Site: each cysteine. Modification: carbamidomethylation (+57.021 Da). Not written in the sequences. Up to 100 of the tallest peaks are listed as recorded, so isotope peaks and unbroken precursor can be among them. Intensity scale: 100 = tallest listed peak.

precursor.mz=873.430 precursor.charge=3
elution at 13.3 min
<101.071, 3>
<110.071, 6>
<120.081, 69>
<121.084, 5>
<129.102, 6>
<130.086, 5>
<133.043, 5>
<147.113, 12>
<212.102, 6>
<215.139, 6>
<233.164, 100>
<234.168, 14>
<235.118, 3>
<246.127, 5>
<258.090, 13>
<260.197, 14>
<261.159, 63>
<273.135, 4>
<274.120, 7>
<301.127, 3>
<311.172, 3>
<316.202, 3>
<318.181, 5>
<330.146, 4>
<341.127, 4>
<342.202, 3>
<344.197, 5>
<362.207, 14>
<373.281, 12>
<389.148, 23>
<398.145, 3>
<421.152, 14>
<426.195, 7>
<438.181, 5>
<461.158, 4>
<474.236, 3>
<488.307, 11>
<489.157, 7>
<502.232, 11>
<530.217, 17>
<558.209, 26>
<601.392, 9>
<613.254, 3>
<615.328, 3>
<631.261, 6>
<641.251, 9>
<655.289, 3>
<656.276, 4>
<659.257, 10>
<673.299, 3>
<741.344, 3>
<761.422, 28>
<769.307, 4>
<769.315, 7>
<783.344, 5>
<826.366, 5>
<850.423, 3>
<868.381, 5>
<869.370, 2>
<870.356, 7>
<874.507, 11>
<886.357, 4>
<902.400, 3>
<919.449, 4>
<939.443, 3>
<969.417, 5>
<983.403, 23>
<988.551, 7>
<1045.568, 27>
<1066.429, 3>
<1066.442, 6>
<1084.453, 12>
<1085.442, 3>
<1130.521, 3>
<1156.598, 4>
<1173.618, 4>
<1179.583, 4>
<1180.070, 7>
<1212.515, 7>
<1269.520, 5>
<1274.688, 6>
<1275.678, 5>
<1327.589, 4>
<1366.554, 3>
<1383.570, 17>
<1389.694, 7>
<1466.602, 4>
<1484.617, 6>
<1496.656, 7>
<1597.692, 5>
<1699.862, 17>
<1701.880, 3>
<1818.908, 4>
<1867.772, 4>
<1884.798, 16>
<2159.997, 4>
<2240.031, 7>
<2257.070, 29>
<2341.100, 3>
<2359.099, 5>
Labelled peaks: 233.16 (a2), 120.08 (immonium F), 261.16 (b2), 2257.07 (y19), 761.42 (y6), 1045.57 (y9), 558.21 (internal PCYH), 389.15 (internal CLD), 1699.86 (y15), 234.17 (a2 iso1), 362.21 (b3), 260.20 (y2), 421.15 (internal PCY), 258.09 (internal PC), 147.11 (y1), 373.28 (y3), 488.31 (y4), 502.23 (internal ICLD), 601.39 (y5), 274.12 (internal IC), 2240.03 (y19-NH3), 1389.69 (y12), 426.20 (internal PNVD), 988.55 (y8), 215.14 (internal LT), 1274.69 (y11), 129.10 (y1-H2O), 212.10 (internal PN), 110.07 (immonium H), 133.04 (immonium C(cam)), 344.20 (b3-H2O), 130.09 (y1-NH3), 2359.10 (b20), 246.13 (internal IC-CO), 121.08 (immonium F iso1), 769.31 (internal PCYHPN), 273.14 (internal YH-CO), 2160.00 (y18), 461.16 (internal CYH), 1173.62 (y10), 1818.91 (y16-H2O), 1156.60 (y10-NH3), 1327.59 (b11-NH3), 301.13 (internal YH), 235.12 (internal HP), 101.07 (immonium Q), 311.17 (internal PNV), 342.20 (internal LDI), 2341.10 (b20-H2O), 1130.52 (b9)
Proposed peptides:
1. FLTPCYHPNVDTQGNICLDILK, probability 99%
Modifications: only the fixed ones; Matched intensity: 69%; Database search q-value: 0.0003; Observed mass: 2617.268 Da; Stretches of unproven order: F1-L2, C5-H7, P8-N9, N15-I16

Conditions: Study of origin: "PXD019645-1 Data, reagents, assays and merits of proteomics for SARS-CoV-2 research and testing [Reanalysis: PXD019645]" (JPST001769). The digestion used trypsin. The spectra were recorded on Orbitrap Fusion Lumos.